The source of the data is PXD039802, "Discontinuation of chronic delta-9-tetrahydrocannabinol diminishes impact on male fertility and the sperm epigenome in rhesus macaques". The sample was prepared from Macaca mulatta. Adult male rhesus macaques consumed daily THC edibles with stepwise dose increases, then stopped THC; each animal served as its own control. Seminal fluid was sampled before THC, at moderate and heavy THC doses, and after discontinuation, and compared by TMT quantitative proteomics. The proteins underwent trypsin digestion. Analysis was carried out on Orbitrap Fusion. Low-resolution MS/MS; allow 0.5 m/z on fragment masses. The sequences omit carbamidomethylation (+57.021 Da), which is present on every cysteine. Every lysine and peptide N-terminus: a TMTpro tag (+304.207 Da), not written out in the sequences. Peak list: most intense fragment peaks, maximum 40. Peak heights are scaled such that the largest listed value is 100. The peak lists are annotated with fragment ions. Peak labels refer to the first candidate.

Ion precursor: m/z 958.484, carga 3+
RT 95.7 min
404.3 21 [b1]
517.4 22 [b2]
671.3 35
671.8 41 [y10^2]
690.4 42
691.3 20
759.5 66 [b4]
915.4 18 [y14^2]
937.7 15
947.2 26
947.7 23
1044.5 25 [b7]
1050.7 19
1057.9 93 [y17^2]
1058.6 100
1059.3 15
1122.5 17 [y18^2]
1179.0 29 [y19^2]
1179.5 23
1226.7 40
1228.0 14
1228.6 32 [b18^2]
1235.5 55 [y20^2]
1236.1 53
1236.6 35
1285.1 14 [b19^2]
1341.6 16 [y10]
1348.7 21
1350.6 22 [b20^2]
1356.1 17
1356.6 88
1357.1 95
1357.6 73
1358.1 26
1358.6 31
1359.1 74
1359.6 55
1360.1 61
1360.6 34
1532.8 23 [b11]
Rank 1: VIIEPGMPLYDREYCNAEIMR
Probability: 90%